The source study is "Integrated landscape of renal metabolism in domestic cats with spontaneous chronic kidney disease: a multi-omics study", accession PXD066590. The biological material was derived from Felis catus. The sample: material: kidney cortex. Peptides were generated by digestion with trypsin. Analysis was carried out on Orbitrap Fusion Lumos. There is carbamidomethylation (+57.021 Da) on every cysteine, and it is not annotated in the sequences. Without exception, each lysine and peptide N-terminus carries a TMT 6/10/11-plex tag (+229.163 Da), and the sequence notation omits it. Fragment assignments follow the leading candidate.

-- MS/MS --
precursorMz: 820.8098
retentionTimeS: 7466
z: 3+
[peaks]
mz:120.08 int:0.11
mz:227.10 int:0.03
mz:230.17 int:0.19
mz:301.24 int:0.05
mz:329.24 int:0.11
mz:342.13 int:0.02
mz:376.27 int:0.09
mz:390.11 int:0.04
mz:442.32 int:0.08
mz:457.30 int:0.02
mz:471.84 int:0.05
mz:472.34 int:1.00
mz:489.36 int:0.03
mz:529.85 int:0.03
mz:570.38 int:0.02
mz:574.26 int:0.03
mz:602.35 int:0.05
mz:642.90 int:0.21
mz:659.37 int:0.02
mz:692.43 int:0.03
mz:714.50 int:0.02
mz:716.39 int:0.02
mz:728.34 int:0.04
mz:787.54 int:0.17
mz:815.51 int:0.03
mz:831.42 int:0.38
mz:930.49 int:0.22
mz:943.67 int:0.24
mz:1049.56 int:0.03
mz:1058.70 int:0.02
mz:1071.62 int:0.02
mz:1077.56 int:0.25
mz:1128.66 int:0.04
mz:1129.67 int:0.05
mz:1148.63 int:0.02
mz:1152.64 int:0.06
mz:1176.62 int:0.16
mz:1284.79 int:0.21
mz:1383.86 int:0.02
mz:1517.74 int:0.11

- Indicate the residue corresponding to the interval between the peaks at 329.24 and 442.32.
  Gap 113.08: leucine or isoleucine (L/I), residue mass 113.08.

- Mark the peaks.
  imm F at 120.08 | PE internal at 227.10 | intact tag at 230.17 | a1 at 301.24 | b1 at 329.24 | PED internal at 342.13 | y1 at 376.27 | CGGD internal at 390.11 | b2 at 442.32 | y4++ at 472.34 | y2 at 489.36 | y5++ at 529.85 | b3 at 602.35 | y7++ at 642.90 | b4 at 659.37 | y8++ at 692.43 | b5 at 716.39 | y10++ at 815.51 | b6 at 831.42 | b7 at 930.49 | y4 at 943.67 | a8 at 1049.56 | y5 at 1058.70 | b8 at 1077.56 | a9 at 1148.63 | b9 at 1176.62 | y7 at 1284.79 | y8 at 1383.86 | b12 at 1517.74

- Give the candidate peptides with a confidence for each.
  VLCGGDVFVPEDPKLK - almost certain

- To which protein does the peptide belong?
  Aldehyde dehydrogenase domain-containing protein (ALDH9A1, A0ABI7W1L9), residues 332 to 347.

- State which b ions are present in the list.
  b1, b2, b3, b4, b5, b6, b7, b8, b9 and b12.

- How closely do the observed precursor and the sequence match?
  Expected m/z 820.8095; deviation +0.4 ppm.

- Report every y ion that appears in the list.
  y1, y2, y4, y5, y7, y8 and y10.